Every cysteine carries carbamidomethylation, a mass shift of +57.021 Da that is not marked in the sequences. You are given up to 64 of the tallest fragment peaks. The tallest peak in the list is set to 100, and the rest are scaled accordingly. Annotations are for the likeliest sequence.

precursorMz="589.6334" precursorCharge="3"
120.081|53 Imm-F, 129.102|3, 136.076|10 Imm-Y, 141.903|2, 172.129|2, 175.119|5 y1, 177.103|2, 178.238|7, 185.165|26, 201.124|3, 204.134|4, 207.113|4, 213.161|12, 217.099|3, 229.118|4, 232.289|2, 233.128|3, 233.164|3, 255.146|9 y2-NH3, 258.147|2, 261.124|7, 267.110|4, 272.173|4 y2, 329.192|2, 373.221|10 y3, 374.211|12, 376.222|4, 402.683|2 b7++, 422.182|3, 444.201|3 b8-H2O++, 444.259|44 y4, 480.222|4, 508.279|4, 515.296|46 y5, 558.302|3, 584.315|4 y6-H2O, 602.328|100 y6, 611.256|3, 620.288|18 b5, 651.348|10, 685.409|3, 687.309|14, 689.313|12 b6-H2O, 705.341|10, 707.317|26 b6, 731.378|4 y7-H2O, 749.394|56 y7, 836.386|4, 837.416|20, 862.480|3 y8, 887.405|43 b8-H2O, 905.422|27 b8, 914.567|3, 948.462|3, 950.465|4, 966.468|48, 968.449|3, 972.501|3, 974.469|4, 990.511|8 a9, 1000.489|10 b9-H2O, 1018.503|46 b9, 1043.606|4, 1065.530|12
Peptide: YFTHASPTLFSAATPR, probability 99%
Modifications: none
Formula: C82H119N21O23
Backbone bonds with an ion: 11 of 15

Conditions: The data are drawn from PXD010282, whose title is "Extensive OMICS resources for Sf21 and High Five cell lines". Species listed for the study: Spodoptera frugiperda and Trichoplusia ni. Experimental condition: strain: High Five; material: cells; extract: tryptic peptides, high pH reversed-phase prefractionated; method: MaxQuant Andromeda peak list, HCD FTMS. Proteolysis: trypsin. Fragment peaks have been charge-reduced to 1+ wherever their charge could be determined.